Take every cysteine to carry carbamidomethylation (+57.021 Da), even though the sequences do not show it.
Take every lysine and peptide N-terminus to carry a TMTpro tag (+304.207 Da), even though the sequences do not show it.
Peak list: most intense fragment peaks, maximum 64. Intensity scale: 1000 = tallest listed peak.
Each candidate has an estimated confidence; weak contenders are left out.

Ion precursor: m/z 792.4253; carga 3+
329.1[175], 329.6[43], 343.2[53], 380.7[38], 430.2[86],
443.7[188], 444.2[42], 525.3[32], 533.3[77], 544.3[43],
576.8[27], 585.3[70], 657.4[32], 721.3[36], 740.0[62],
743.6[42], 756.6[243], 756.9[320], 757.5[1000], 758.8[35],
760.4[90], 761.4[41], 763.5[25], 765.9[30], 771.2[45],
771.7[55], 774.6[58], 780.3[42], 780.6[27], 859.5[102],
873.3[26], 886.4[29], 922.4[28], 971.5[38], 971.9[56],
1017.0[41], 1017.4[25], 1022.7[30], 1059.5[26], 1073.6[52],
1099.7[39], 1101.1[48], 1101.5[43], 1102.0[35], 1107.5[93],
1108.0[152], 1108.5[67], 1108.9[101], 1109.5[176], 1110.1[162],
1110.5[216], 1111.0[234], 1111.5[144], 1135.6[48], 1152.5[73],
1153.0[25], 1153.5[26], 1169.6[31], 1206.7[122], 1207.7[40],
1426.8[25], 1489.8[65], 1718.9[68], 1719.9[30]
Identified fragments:
343.2 → y3 +PAR
657.4 → y6 +GTR
886.4 → y8 +ND
443.7 → y8²⁺
1169.6 → y11 +PAD
585.3 → y11²⁺
758.8 → y14²⁺ +YLA
971.5 → y18²⁺
533.3 → b2 +EV
760.4 → b4 +VQ
859.5 → b5 +V
430.2 → b5²⁺
1022.7 → b6 +Y
1135.6 → b7 +L
1206.7 → b8 +A
1489.8 → b11 +PAD
1718.9 → b13 +ND
1017.0 → b16²⁺ +GTR
1101.1 → b18²⁺ +PA
329.1 → y6²⁺ or y9-NH3³⁺
761.4 → b4 isotope
1207.7 → b8 isotope
1719.9 → b13 isotope
Top candidate: EVVQVYLAPADNDGTRPAR, probability 0.99
Mods: only the fixed ones | Formula: C97[13C]7H168N28[15N]2O33 | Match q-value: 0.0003

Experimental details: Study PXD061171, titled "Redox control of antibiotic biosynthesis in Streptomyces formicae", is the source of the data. Species sampled: Streptomyces formicae. Conditions of this sample: material: whole-cell biomass; medium: SFM agar; time: 5 days growth. enzyme=trypsin. Precursors were fragmented using CID; instrument: Orbitrap Eclipse. MS2 resolution: low (0.5 m/z tolerance).